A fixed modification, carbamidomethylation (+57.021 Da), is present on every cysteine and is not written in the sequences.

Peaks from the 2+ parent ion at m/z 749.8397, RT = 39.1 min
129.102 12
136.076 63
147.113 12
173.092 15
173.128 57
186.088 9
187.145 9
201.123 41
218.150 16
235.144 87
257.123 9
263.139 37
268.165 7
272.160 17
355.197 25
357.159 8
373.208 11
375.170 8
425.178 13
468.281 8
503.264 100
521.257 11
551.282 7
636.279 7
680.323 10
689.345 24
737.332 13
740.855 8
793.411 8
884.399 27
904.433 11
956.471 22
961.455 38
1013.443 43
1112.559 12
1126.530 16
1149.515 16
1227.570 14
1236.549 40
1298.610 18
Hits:
  VYSGMGSQWPGMAK (very likely, 90%)
Mods: none
Molecular formula: C66H99N17O19S2
Cleavages seen: 8 of 13
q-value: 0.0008
Protein: Fatty acid synthase (PSYICH_LOCUS15116, A0A9P0DBQ1)
Residues: 509-522
Species: Psylliodes chrysocephalus
Measured neutral mass: 1497.665 Da
Order not shown by the fragments: V1-Y2, G4-M5, S7-Q8, P10-M12
Explained peaks:
y1-H2O 129.102
immonium Y 136.076
y1 147.113
y2-NH3 201.123
y2 218.150
a2 235.144
b2 263.139
int(PGMA) 357.159
y5 503.264
y6 689.345
y8 904.433
y9 961.455
y11 1149.515
y12 1236.549

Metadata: Source species: Psylliodes chrysocephalus. Conditions of this sample: material: whole body, adult females (pool of 4). The protease used was trypsin. Note that the data were acquired on Q Exactive with HCD fragmentation.